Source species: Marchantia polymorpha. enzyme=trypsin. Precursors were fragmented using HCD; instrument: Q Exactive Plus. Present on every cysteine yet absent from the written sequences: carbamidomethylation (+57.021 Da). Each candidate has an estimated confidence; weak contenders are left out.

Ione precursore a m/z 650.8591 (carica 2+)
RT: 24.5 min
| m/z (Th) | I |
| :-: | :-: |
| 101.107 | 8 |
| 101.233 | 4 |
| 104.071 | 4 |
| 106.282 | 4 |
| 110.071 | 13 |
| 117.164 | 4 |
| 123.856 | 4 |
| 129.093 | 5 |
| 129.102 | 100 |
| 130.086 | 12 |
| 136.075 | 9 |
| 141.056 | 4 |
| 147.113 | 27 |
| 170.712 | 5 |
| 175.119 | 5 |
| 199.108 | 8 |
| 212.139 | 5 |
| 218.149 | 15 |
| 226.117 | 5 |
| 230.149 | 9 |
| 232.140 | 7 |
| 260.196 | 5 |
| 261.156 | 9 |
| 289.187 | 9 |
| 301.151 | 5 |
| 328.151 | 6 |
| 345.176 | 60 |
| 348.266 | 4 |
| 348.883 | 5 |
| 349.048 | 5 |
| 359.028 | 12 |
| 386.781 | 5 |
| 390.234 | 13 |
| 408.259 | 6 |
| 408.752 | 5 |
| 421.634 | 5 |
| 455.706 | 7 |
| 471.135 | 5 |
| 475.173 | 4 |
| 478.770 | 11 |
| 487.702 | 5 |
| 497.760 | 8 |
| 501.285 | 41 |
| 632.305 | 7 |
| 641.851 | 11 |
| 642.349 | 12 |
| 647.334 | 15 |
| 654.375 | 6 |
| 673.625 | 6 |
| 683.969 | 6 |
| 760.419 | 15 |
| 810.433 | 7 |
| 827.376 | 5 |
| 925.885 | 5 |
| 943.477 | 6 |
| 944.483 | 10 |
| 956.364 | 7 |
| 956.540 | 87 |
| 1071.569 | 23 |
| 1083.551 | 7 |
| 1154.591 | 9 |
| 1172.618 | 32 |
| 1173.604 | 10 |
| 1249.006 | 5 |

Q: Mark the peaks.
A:
m/z 147.113: y1 +K
m/z 218.149: y2 +A
m/z 289.187: y3 +A
m/z 390.234: y4 +T
m/z 647.334: y6 +QE
m/z 760.419: y7 +I
m/z 956.540: y9 +PV
m/z 478.770: y9^2
m/z 1071.569: y10 +D
m/z 1172.618: y11 +T
m/z 230.149: b2 +KT
m/z 345.176: b3 +D
m/z 654.375: b6 +PVI
m/z 1083.551: b10
m/z 1154.591: b11 +A
m/z 129.102: y1-H2O
m/z 130.086: y1-NH3
m/z 212.139: b2-H2O
m/z 328.151: b3-NH3
m/z 497.760: b9-H2O^2
m/z 101.107: a1
m/z 641.851: p-H2O^2
m/z 642.349: p-NH3^2

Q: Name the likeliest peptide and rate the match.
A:
#1 KTDPVIQETAAK	almost certain, 99%

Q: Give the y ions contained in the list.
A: y1, y2, y3, y4, y6, y7, y9, y10 and y11.

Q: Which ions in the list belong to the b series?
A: b2, b3, b6, b10 and b11.

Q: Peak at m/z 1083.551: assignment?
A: At m/z 1083.551 the ion is b10, which denotes the first 10 residues (KTDPVIQETA), charge 1+.